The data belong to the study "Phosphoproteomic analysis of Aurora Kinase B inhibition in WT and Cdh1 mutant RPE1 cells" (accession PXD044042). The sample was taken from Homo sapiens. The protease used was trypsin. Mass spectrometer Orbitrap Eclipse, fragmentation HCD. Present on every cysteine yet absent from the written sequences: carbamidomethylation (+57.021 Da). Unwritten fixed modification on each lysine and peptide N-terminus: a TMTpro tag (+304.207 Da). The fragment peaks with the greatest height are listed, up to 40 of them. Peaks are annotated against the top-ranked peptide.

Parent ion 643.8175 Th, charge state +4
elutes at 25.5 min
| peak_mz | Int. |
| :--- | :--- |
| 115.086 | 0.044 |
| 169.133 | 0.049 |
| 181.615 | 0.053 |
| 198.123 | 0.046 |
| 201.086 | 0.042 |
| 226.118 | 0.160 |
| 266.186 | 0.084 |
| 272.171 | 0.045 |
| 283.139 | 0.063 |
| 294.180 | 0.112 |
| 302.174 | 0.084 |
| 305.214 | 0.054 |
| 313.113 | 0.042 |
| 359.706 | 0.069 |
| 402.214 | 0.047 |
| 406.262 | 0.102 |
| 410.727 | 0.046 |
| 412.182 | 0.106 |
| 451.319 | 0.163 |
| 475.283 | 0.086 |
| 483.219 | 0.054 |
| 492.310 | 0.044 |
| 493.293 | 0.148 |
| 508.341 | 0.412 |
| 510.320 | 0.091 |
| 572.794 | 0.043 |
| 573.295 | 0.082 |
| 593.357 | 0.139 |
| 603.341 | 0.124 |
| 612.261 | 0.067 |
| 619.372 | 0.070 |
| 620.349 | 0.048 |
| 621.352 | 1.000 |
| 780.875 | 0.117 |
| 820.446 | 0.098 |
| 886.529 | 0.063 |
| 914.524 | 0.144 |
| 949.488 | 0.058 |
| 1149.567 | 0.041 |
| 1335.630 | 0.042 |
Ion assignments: 451.319: y1 | 508.341: y2 | 406.262: b1 | 493.293: b2 | 621.352: b3 | 914.524: b6 | 619.372: y3-NH3 | 820.446: y5-H3PO4 | 410.727: y5-H3PO4^2 | 949.488: y6-H3PO4 | 1149.567: y8-H3PO4 | 1335.630: y10-H3PO4 | 780.875: y12-H3PO4^2 | 475.283: b2-H2O | 603.341: b3-H2O | 593.357: a3 | 886.529: a6 | 198.123: internal QP-CO | 201.086: internal EA | 226.118: internal QP | 283.139: internal PQG | 294.180: internal PPV | 412.182: internal PQGE | 483.219: internal PQGEA | 612.261: internal PQGEAE | 305.214: whole tag
First choice: TSQPPVPQGEAEEDS[+79.9663]QGK [99%]
Modifications: phosphorylation on S15
Formula: C93[13C]14H173N24[15N]4O42P
Calculated monoisotopic mass: 2571.2351 Da
Error: +2.3 ppm
Explained intensity: 81%
Protein match: General transcription factor 3C polypeptide 1 (GTF3C1, Q12789)
Location: 725-742
Taxon: Homo sapiens
Neutral mass: 2571.241 Da